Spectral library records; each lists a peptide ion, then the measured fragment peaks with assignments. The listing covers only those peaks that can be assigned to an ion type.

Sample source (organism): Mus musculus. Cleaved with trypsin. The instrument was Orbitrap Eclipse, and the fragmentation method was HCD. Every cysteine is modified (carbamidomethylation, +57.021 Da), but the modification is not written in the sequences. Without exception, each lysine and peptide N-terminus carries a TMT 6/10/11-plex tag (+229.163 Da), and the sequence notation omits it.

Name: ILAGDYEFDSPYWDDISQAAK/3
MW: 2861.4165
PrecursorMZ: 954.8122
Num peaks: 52
120.081 320 immonium F
136.076 325 immonium Y
159.092 274 immonium W
185.092 40 int SP
201.123 55 int IS
216.097 59 int SQ
229.118 38 int DI
230.170 999 whole tag
233.128 290 int PY-CO
235.107 38 int FD-CO
244.092 32 int AGD
261.123 124 int PY
263.103 62 int FD
287.135 34 int SQA
293.113 52 int YE
315.259 179 a1
343.254 357 b1
344.145 32 int DDI
348.155 53 int SPY
350.150 40 int YW
376.275 639 y1
417.140 82 int WDD
428.342 32 a2
447.312 500 y2
456.338 264 b2
518.349 363 y3
527.375 235 b3
562.228 73 int PYWD
584.396 143 b4
629.379 64 y4-NH3
646.408 162 y4
677.255 102 int PYWDD
699.423 666 b5
733.439 415 y5
834.493 55 a6
846.522 86 y6
862.486 237 b6
961.550 72 y7
963.536 107 a7
991.527 465 b7
1076.577 86 y8
1110.600 39 a8
1138.595 120 b8
1253.621 213 b9
1254.625 228 b9 13C
1262.657 81 y9
1312.666 46 a10
1322.638 89 b10-H2O
1323.644 140 b10-H2O 13C
1340.651 181 b10
1341.656 190 b10 13C
1600.761 52 b12
How sure: 99%

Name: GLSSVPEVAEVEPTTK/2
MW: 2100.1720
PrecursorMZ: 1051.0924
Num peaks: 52
143.118 19 int VA-CO
171.113 49 int VA
173.092 17 int AE-CO
181.097 29 int PT-H2O
183.113 31 int LS-H2O
199.108 146 int PT
201.087 58 int AE
201.123 42 int LS
209.092 20 int PE-H2O
227.102 415 int PE
229.118 44 int EV
230.170 877 whole tag
259.197 118 a1
282.145 41 int EVA-H2O
287.192 380 b1
300.155 85 int EVA
326.171 254 int VPE
372.281 315 a2
376.276 299 y1
397.208 104 int PEVA
400.276 357 b2
429.198 23 int EVAE
459.313 175 a3
469.297 67 b3-H2O
477.323 195 y2
487.307 608 b3
526.250 115 int PEVAE
546.344 513 a4
556.329 336 b4-H2O
574.339 999 b4
578.371 63 y3
625.319 35 int PEVAEV
645.413 448 a5
655.397 98 b5-H2O
657.412 39 y4-H2O
673.408 433 b5
675.423 549 y4
786.455 70 y5-H2O
804.466 75 y5
871.508 45 a7
899.502 155 b7
903.534 42 y6
970.575 19 a8
971.579 20 a8 13C
998.570 51 b8
1032.576 20 y7
1069.607 33 b9
1070.610 39 b9 13C
1103.610 17 y8
1198.649 38 b10
1199.651 48 b10 13C
1428.773 19 y11
How sure: 99%

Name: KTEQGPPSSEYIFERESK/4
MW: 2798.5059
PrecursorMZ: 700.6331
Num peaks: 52
120.081 131 immonium F
136.076 203 immonium Y
155.082 44 int GP
217.082 31 int SE
230.170 999 whole tag
249.123 44 int FE-CO
277.118 45 int FE
294.218 64 b1++
344.742 58 b2++
374.730 77 y4++
376.276 218 y1
380.145 33 int SEY
401.167 56 int PSSE
409.263 315 b3++
463.308 198 y2
473.292 275 b4++
498.220 47 int PPSSE
501.803 490 b5++
550.330 190 b6++
559.433 35 a1
564.230 41 int PSSEY
574.340 46 y3-H2O
587.428 100 b1
592.351 160 y3
633.366 53 b8-H2O++
642.372 102 b8++
650.859 86 y8++
676.882 106 b9-H2O++
685.888 74 b9++
688.476 36 b2
731.425 95 y4-NH3
741.403 71 b10-H2O++
748.451 45 y4
750.409 219 b10++
758.896 39 y10++
789.524 61 a3
802.413 73 y11++
817.519 104 b3
831.941 59 b11++
850.938 181 y12++
860.468 73 y5-NH3
899.465 81 y13++
917.582 64 a4
927.975 68 y14++
945.577 107 b4
1002.598 137 b5
1007.536 117 y6-NH3
1024.562 60 y6
1120.620 37 y7-NH3
1137.646 33 y7
1300.708 43 y8
1603.814 38 y11
How sure: 99%

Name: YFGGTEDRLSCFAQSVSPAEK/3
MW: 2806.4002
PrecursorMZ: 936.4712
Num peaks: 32
120.081 86 immonium F
133.043 24 immonium C(cam)
136.076 45 immonium Y
216.098 20 int GGT
230.170 999 whole tag
256.129 25 int SPA
298.139 31 int PAE
365.238 131 a1
376.276 346 y1
393.233 171 b1
487.307 27 y2-H2O
505.318 98 y2
512.307 33 a2
540.302 59 b2
576.355 43 y3
597.323 31 b3
654.345 41 b4
673.408 194 y4
755.392 35 b5
760.440 98 y5
761.388 22 y12-H2O++
831.893 19 b12++
856.442 21 a6
859.508 25 y6
867.411 19 b13++
884.434 39 b6
931.443 29 b14++
946.540 29 y7
999.463 66 b7
1074.592 26 y8
1138.536 71 b8-NH3
1251.617 18 b9-NH3
How sure: 99%

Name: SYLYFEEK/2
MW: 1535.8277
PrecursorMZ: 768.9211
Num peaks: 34
120.081 64 immonium F
136.076 86 immonium Y
230.170 999 whole tag
241.082 17 int EE-H2O
249.159 29 int YL-CO
259.092 16 int EE
277.154 32 int YL
283.144 18 int YF-CO
289.207 120 a1
311.138 19 int YF
317.202 280 b1
359.249 16 y1-NH3
376.275 350 y1
452.270 159 a2
462.254 45 b2-H2O
480.265 351 b2
487.307 19 y2-H2O
505.318 130 y2
565.354 117 a3
593.349 327 b3
616.350 24 y3-H2O
634.360 102 y3
728.417 80 a4
756.412 216 b4
759.918 19 precursor-H2O++
781.428 134 y4
875.485 45 a5
903.479 87 b5
944.490 122 y5
1004.526 27 a6
1032.521 68 b6
1057.575 64 y6
1161.565 47 b7
1220.637 31 y7
How sure: 99%